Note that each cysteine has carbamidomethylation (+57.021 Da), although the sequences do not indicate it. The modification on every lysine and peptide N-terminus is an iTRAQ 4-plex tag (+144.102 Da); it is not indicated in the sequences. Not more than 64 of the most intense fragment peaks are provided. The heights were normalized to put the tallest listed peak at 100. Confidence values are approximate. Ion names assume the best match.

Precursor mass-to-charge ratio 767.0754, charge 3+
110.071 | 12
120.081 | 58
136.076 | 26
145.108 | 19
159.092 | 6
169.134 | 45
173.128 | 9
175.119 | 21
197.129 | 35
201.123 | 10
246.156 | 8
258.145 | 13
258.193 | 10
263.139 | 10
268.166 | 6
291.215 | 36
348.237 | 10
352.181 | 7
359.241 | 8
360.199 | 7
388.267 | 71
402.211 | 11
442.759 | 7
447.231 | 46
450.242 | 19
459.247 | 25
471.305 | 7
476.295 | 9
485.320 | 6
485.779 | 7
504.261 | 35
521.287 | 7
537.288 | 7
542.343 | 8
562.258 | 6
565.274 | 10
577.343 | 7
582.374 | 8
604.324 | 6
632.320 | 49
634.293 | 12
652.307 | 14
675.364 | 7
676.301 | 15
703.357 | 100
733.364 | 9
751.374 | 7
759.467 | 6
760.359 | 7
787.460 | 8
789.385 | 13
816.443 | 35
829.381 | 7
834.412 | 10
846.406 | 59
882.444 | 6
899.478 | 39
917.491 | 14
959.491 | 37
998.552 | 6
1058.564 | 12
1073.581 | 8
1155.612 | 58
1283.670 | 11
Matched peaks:
175.119  y1
246.156  y2
360.199  y4
447.231  y5
562.258  y6
676.301  y7
789.385  y8
846.406  y9
959.491  y10
1058.564  y11
1155.612  y12
1283.670  y14
258.193  b1
504.261  b3
632.320  b4
703.357  b5
816.443  b6
917.491  b7
1073.581  b9
829.381  y9-NH3
899.478  b7-H2O
998.552  b8-H2O
604.324  a4
675.364  a5
169.134  int PV-CO
173.128  int TV-CO
197.129  int PV
201.123  int TV
258.145  int TVG
268.166  int APV
145.108  cleaved tag
Proposed sequence: IMDQAITVGAPVIGLNDSGGAR, probability 99%
Formula: C95[13C]3H167N28[15N]O32S; Precursor mass error: -3.5 ppm; Intensity explained: 62%; Bond coverage: 19 of 21; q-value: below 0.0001; From protein: Propionyl-CoA carboxylase beta chain, mitochondrial (Pccb, Q99MN9); Taxon: Mus musculus; Residues whose order the peaks leave open: M2-D3

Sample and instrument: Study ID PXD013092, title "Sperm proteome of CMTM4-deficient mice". Sample from Mus musculus. Recorded for this sample: material: sperm; itraq mix: Cmtm4 knockout and wild type. Digest: trypsin. Acquisition was done on Q Exactive.